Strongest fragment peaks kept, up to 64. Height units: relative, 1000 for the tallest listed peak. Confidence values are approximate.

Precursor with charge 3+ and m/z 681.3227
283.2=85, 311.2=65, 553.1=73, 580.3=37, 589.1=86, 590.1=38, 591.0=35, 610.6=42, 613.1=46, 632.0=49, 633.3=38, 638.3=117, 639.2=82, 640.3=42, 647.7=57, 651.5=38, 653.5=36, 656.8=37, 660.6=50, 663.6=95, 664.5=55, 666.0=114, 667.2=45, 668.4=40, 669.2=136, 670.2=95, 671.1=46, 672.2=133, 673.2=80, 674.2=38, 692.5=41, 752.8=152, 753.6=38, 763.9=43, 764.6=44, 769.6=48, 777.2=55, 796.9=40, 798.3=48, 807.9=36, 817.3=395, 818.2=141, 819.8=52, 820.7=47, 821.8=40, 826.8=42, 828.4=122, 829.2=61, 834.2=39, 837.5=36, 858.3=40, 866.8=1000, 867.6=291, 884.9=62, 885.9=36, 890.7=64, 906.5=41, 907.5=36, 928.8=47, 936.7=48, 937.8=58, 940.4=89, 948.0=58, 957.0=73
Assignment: YFVEEVVSGFDETDIHR [probable]
Modifications: none
Formula: C92H132N22O31
Calculated mass: 2040.9429 Da
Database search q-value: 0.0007
From protein: Sucrose-phosphate synthase (Sps2, D8RMM3)
Location: 45-61
Species: Selaginella moellendorffii
Order not fixed by the main ion series: E5-V6, S8-R17
What each peak is:
589.1	y10^2
638.3	y11^2
752.8	y13^2
817.3	y14^2
866.8	y15^2
940.4	y16^2
311.2	b2
283.2	a2

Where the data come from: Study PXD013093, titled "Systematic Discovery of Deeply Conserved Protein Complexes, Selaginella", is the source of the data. Species of origin: Selaginella moellendorffii. Sample details: run type: fraction series; material: green tissue; extract: native protein extract, size exclusion chromatography; fraction: SEC fraction 12. Proteins were proteolysed with trypsin. These spectra were measured on Orbitrap Fusion Lumos. Fragment m/z values are accurate only to about 0.5.